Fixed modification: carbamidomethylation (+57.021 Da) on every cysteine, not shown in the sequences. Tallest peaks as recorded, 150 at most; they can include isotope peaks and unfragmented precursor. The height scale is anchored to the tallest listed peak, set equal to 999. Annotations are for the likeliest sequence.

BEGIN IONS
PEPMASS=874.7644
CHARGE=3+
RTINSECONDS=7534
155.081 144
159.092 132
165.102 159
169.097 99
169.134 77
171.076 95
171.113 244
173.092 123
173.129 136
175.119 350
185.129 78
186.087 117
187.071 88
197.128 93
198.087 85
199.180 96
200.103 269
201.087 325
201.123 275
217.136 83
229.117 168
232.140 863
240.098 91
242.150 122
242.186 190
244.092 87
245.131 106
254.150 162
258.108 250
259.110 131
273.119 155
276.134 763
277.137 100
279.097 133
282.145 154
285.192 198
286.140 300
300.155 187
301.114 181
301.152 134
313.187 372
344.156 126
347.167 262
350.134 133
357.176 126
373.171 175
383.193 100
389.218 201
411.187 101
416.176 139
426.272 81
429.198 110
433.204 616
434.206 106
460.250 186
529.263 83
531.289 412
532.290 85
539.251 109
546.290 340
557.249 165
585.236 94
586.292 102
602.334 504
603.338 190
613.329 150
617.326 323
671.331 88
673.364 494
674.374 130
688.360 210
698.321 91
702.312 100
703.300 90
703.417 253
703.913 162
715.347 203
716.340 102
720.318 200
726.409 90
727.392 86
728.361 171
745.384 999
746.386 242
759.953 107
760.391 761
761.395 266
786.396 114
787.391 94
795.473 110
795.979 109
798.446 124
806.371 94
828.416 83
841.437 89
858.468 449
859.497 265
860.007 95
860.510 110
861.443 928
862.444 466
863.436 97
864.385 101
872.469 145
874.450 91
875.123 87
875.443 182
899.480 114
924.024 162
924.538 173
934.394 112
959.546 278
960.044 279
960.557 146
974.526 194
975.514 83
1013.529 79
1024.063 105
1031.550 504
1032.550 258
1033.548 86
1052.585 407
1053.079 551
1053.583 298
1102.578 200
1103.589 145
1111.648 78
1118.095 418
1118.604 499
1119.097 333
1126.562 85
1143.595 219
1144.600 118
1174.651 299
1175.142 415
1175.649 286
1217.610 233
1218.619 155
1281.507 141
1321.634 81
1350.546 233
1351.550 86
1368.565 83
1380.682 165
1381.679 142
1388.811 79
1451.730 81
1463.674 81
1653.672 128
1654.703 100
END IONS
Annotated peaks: 861.443 y9, 232.140 y2, 760.391 y8, 1031.550 y11, 673.364 y7, 862.444 y9 M+1, 531.289 y5, 175.119 y1, 286.140 b3, 761.395 y8 M+1, 347.167 y3, 1032.550 y11 M+1, 171.113 b2, 1217.610 y13, 715.347 b7, 1102.578 y12, 974.526 y10, 460.250 y4, 301.114 internal-DGQ, 1380.682 y14, 1218.619 y13 M+1, 273.119 internal-ASN, 1103.589 y12 M+1, 1381.679 y14 M+1, 301.152 internal-SAAA, 350.134 internal-AYD, 357.176 internal-DAGL, 344.156 internal-ASNA, 242.150 internal-AGL, 585.236 b6-NH3, 698.321 b7-NH3, 244.092 internal-DAG, 1033.548 y11 M+2, 532.290 y5 M+1, 1013.529 y11-H2O
Peptide: GIDGQMILASNAAYDAGLTSAAALDGR
Estimated probability: 0.99
Calculated monoisotopic mass: 2621.2755 Da
Matched intensity: 30%
Backbone bonds with an ion: 16 of 26
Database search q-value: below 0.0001
Source protein: Sulfonate ABC transporter, periplasmic sulfonate-binding protein (SPO3620, Q5LME3)
Residues: 114-140
Species: Ruegeria pomeroyi
Order taken from the database: G1-I2, G4-I7, L8-A13
Further peaks fit a co-eluting peptide: EAVEQYGSSDSGASLGDILGAALKGDN, 3+, precursor 875.41. Ions: 201.087 b2, 300.155 b3, 429.198 b4, 433.204 y4, 546.290 y5, 617.326 y6, 688.360 y7, 720.318 b6, 745.384 y8, 858.468 y9, 1143.595 y12

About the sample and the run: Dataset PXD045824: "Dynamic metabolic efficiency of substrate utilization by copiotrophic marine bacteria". The study covers Alteromonas macleodii and Ruegeria pomeroyi DSS-3. Sample conditions: strain: DSS-3; material: cells; medium: glucose + acetate. The peptides result from digestion with trypsin. Acquisition instrument: Orbitrap Fusion.